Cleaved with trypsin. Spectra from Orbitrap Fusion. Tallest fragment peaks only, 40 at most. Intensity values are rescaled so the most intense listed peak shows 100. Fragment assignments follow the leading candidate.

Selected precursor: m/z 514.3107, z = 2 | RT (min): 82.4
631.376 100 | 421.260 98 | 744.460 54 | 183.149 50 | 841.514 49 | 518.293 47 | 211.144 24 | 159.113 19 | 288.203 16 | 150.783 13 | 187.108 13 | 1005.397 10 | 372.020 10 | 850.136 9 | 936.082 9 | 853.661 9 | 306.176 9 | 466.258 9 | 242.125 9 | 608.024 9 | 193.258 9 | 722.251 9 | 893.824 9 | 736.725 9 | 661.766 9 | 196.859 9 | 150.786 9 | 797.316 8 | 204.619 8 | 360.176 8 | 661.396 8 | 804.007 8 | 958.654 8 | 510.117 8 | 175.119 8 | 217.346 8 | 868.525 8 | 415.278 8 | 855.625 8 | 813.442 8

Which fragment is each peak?
y1 +R 175.119 | y2 +L 288.203 | y4 +TE 518.293 | y5 +L 631.376 | y6 +L 744.460 | y7 +P 841.514 | y7 2+ 421.260 | b2 +VS 187.108 | a2 159.113 | internal-PL-CO 183.149 | internal-PL 211.144

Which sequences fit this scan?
{"VSPLLTELR": "secure, 99%"}

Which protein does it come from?
Sas10 C-terminal domain-containing protein (CHLRE_09g394399v5, A0A2K3DEF5), residues 286 to 294.